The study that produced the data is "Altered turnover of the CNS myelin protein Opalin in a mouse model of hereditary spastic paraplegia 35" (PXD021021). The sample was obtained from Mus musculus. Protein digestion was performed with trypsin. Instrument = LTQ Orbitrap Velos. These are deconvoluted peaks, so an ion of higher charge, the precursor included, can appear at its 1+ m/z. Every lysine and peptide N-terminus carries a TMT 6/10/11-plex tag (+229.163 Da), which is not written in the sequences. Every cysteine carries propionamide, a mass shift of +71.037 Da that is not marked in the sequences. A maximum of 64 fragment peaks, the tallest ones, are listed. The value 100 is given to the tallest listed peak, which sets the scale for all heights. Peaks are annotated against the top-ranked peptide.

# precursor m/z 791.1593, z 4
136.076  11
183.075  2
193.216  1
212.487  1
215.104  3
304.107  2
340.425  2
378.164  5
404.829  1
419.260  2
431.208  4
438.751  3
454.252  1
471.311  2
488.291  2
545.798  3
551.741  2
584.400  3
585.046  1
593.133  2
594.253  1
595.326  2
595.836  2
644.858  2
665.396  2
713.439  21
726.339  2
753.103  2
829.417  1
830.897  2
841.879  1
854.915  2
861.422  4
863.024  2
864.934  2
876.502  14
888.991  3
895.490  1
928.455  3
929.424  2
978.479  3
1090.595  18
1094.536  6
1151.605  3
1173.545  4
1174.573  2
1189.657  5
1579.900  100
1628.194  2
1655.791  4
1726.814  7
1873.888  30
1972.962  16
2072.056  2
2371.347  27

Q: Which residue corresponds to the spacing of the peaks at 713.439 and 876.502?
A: With a residue mass of 163.063, tyrosine (Y) matches the gap of 163.063.

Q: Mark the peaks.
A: 136.08 = imm. Y, 215.10 = int(VD), 378.16 = int(YVD), 431.21 = y7^2, 471.31 = b2, 584.40 = b3, 713.44 = b4, 854.92 = y15-H2O^2, 861.42 = y7, 876.50 = b5, 888.99 = b13^2, 928.46 = y16-H2O^2, 978.48 = y17-NH3^2, 1090.60 = b7, 1173.55 = y10, 1189.66 = b8, 1655.79 = y14, 1726.81 = y15, 1873.89 = y16, 1972.96 = y17, 2072.06 = y18

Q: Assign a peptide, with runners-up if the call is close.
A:
1. LQLEYVDVVFANRPDPNTPMEETVR	very high, 99%

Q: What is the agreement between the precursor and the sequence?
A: Expected m/z 791.1589; deviation +0.5 ppm.

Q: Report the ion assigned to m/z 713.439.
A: That peak, m/z 713.439, is b4: the first 4 residues (LQLE), charge 1+.

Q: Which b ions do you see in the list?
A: b2, b3, b4, b5, b7, b8 and b13.